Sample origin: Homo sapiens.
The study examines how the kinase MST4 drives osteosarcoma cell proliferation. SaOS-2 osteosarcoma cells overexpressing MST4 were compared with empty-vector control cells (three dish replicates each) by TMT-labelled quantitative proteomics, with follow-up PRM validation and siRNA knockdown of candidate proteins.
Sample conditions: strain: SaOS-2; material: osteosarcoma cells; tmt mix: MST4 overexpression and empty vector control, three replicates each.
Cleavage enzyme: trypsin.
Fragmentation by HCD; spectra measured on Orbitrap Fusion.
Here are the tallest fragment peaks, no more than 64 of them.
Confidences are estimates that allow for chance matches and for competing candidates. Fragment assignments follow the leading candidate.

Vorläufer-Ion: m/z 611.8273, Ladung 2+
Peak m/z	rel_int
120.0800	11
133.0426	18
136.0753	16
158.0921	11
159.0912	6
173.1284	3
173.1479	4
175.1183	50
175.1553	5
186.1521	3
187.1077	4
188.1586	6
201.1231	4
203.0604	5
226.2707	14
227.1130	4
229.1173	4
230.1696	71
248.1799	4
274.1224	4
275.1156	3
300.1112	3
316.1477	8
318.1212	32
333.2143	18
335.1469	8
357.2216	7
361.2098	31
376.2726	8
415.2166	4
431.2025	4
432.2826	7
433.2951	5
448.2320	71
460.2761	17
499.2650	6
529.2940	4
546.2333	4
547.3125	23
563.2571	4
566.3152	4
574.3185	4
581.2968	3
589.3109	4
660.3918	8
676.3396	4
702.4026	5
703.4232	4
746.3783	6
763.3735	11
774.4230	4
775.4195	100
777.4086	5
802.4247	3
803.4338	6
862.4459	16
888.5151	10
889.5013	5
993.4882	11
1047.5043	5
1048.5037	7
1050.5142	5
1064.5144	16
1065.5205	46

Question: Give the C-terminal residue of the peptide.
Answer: Arginine, symbol R.

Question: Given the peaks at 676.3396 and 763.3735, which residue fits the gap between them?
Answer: The match is serine (S): gap 87.0339, residue mass 87.0320.

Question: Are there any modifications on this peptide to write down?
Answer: Yes (a TMT 6/10/11-plex tag on the N-terminus and carbamidomethylation on C7).

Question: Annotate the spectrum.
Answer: 175.1183 is y1 +R, 335.1469 is y2 +C[Carbamidomethyl], 448.2320 is y3 +I, 563.2571 is y4 +D, 676.3396 is y5 +L, 763.3735 is y6 +S, 862.4459 is y7 +V, 361.2098 is b1 +[TMT6plex]-M, 460.2761 is b2 +V, 547.3125 is b3 +S, 660.3918 is b4 +L, 775.4195 is b5 +D, 888.5151 is b6 +I, 158.0921 is y1-NH3, 318.1212 is y2-NH3, 431.2025 is y3-NH3, 546.2333 is y4-NH3, 529.2940 is b3-H2O, 333.2143 is a1, 432.2826 is a2, 173.1284 is internal-SL-CO, 187.1077 is internal-VS, 201.1231 is internal-SL, 229.1173 is internal-LD, 274.1224 is internal-IC[Carbamidomethyl], 316.1477 is internal-SLD, 415.2166 is internal-VSLD, 133.0426 is imm. C(cam), 230.1696 is intact tag

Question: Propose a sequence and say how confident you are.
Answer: [TMT6plex]-MVSLDIC[Carbamidomethyl]R (very high)

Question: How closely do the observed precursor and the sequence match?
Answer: Taking 611.8279 as the calculated m/z, the error equals -1.0 ppm.